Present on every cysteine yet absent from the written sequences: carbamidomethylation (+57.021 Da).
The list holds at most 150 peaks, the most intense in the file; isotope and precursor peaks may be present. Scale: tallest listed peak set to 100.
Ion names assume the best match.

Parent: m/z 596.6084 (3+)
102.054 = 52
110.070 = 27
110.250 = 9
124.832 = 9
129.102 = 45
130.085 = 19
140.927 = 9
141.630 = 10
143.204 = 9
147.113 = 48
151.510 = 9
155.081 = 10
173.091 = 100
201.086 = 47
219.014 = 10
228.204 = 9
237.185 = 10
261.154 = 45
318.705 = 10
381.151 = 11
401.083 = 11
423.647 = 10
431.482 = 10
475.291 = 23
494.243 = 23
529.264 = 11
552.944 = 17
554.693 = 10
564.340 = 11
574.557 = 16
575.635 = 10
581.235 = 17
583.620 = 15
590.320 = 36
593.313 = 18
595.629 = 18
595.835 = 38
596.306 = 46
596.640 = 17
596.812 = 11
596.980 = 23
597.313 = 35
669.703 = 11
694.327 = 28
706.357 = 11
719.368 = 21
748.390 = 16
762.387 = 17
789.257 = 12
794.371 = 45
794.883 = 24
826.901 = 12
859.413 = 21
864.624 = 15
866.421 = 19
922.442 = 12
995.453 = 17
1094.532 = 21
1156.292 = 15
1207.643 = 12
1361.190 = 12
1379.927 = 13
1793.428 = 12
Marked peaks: 147.113 is y1 | 261.154 is y2 | 475.291 is y4 | 590.320 is y5 | 719.368 is y6 | 995.453 is y8 | 1094.532 is y9 | 794.371 is y13 2+ | 201.086 is b2 | 581.235 is b5 | 694.327 is b6 | 922.442 is b8 | 129.102 is y1-H2O | 130.085 is y1-NH3 | 173.091 is a2 | 494.243 is internal DQHL | 110.070 is imm H
Peptide matches:
* AEDQHLVEM(+15.99)EDTLNK (almost certain, 99%)
Mods: oxidation on M9
Share of listed intensity explained: 45%
From protein: CAP-Gly domain-containing linker protein 1 (CLIP1, P30622)
Residues: 720-734
Protein's organism: Homo sapiens
Precursor neutral mass: 1786.803 Da
Order not shown by the fragments: A1-E2, D3-H5, T12-L13

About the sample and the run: The sample was prepared from Homo sapiens. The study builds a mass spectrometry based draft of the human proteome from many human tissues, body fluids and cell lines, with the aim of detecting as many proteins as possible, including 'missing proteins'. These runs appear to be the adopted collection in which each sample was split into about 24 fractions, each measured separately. The protease used was trypsin. Tandem mass spectra were obtained by HCD.